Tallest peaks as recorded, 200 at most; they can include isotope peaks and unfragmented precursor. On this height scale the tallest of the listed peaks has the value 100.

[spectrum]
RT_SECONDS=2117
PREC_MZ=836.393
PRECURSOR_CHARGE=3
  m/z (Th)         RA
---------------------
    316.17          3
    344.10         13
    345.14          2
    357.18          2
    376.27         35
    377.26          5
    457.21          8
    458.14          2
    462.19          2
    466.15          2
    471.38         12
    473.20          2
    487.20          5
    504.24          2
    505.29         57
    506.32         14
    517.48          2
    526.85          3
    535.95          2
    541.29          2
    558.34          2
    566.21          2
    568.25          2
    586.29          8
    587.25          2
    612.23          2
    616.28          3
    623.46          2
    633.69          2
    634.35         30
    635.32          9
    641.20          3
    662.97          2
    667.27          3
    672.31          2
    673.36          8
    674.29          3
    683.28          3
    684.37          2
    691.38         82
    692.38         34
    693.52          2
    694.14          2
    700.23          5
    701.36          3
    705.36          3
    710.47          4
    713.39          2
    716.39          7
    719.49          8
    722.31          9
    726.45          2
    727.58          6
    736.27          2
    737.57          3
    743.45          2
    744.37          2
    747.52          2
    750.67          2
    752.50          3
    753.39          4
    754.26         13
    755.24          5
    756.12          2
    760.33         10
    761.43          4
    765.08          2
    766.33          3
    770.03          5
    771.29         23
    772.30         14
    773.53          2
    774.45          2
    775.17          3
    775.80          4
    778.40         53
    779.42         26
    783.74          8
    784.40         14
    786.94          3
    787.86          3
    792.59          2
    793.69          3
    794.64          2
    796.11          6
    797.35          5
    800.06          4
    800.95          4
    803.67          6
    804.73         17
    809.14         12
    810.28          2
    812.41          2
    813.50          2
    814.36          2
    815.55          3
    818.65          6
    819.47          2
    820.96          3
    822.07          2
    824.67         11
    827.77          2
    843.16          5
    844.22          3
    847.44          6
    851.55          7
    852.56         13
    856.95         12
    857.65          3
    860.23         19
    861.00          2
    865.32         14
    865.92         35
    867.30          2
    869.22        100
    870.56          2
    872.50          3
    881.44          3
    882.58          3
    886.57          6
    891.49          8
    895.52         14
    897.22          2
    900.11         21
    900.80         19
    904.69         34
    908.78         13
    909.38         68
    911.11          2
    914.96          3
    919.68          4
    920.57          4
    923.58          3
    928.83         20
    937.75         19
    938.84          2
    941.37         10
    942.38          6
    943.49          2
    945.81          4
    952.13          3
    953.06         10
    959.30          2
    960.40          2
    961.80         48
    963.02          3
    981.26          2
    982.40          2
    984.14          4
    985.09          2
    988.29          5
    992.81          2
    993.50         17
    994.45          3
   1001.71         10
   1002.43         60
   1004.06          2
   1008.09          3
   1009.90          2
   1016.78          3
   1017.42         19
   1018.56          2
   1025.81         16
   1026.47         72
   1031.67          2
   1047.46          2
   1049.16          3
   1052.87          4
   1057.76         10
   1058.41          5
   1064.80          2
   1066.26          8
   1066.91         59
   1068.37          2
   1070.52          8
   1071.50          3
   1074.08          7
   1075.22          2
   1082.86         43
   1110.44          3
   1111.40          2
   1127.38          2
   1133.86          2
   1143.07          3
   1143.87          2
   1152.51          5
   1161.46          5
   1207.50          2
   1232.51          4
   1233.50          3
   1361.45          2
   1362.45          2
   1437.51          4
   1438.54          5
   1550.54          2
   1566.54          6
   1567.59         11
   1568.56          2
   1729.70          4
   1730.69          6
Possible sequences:
- DDIIENAPTTHTEEYSGEEK[TMT6plex]: 99%
Modifications: a TMT 6/10/11-plex tag on K20
Explained intensity: 60%
Bond coverage: 12 of 19
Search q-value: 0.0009
From protein: Protein arginine N-methyltransferase 5 (PRMT5, O14744)
Position in protein: 165-184
Precursor neutral mass: 2506.157 Da
Annotation: 869.22 y13++, 691.38 y4+, 1026.47 y16++, 909.38 b16++, 1002.43 b18++, 1066.91 b19++, 505.29 y2+, 778.40 y5+, 961.80 y15++, 1082.86 y17++, 376.27 y1+, 692.38 y4+ M+1, 904.69 y14++, 634.35 y3+, 779.42 y5+ M+1, 771.29 b7+, 900.11 b16-H2O++, 937.75 b17++, 1017.42 y16-NH3++ or y16-H2O++, 865.32 b15++, 506.32 y2+ M+1, 772.30 b7+ M+1, 895.52 y14-H2O++, 344.10 b3+, 471.38 y6++, 941.37 y6+, 722.31 y17+++, 635.32 y3+ M+1, 719.49 y10++ or b13++, 457.21 b4+, 586.29 b5+, 673.36 y4-H2O+, 942.38 y6+ M+1, 377.26 y1+ M+1, 700.23 b6+, 1729.70 b15+, 316.17 a3+, 683.28 b6-NH3+, 674.29 y4-H2O+ M+1, 587.25 b5+ M+1, 1207.50 b11+, 458.14 b4+ M+1

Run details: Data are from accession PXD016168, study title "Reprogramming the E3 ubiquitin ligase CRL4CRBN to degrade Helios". The sample was taken from Homo sapiens. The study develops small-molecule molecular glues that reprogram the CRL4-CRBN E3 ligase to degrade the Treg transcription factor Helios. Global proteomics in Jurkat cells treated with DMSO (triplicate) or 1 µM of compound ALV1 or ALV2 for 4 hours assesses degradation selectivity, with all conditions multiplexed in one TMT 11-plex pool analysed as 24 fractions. Conditions of this sample: run type: fraction series; strain: Jurkat; material: cells; health: T-cell acute lymphoblastic leukemia cell line; time: 4 hours; tmt channels: vehicle (DMSO) x3, ALV1 1 µM, ALV2 1 µM; fraction: 1. For digestion, trypsin was used. The spectra come from Orbitrap Fusion Lumos, and fragmentation was by CID. Fragment m/z values are accurate only to about 0.5.